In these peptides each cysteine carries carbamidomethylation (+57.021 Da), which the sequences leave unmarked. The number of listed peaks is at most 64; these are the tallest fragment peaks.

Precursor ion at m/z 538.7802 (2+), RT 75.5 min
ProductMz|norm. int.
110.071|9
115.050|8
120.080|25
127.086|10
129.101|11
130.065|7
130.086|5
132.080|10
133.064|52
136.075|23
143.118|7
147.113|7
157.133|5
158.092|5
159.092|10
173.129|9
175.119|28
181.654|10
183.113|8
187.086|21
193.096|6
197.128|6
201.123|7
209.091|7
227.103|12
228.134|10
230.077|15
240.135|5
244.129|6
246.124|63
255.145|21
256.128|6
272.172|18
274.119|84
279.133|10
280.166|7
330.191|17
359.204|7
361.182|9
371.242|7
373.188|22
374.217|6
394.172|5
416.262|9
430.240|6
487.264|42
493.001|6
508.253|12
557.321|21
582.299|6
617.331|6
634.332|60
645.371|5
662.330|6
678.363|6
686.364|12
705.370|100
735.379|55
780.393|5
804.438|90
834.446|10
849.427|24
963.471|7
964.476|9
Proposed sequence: INYEWVPR
Posterior probability: 0.99
Modifications: none; Elemental formula: C51H73N13O13; Precursor error: +0.7 ppm; Protein: Bifunctional protein Rv2228c (Rv2228c, P9WLH5); Observed mass: 1075.546 Da
Annotation: 175.119 -> y_1; 849.427 -> y_6; 136.075 -> immonium Y; 373.188 -> b_3-18; 255.145 -> y_2-17; 557.321 -> y_4; 272.172 -> y_2; 686.364 -> y_5; 228.134 -> b_2; 159.092 -> immonium W; 963.471 -> y_7; 371.242 -> y_3; 158.092 -> y_1-17
Probably co-isolated: SWVAFGASPR (2+, m/z 539.28): 274.119 -> b_2; 359.204 -> y_3; 430.240 -> y_4; 487.264 -> y_5; 634.332 -> y_6; 705.370 -> y_7; 804.438 -> y_8

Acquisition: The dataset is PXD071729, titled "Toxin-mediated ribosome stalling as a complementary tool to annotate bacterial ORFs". The sample comes from Mycobacterium tuberculosis H37Rv. Enzyme used for proteolysis: trypsin. Measured on Orbitrap Eclipse.